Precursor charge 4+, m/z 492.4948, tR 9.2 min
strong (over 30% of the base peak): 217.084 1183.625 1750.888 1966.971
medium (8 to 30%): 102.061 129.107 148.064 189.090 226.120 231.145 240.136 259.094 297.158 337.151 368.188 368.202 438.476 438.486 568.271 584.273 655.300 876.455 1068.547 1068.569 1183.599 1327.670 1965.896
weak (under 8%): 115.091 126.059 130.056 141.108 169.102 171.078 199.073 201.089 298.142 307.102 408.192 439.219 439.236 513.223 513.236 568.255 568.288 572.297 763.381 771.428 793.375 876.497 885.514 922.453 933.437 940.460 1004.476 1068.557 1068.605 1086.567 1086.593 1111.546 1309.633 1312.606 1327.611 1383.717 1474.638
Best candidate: SEPQAAAEPAEAKEGKEKP [0.90]
Chemical formula: C83H135N23O32; Precursor error: -7.2 ppm; Intensity explained: 52%; Bonds covered: 8 of 18; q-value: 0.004; Source protein: Brain acid soluble protein 1 (BASP1, P80723); Taxon: Homo sapiens; Precursor neutral mass: 1965.950 Da
Explained peaks: 1086.567: y10, 1183.625: y11, 1383.717: y13, 763.381: y15^2, 1750.888: y17, 438.476: y17^4, 940.460: y18^2, 217.084: b2, 513.236: b5, 584.273: b6, 655.300: b7, 1068.569: y10-H2O, 199.073: b2-H2O, 189.090: a2, 1966.971: p, 297.158: internal PQA, 298.142: internal AEP, 368.188: internal PQAA, 568.271: internal PQAAAE

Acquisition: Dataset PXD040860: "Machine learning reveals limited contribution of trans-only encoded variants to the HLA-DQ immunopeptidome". The origin of the sample is Homo sapiens. Protease: none. Note that the instrument was TripleTOF 5600.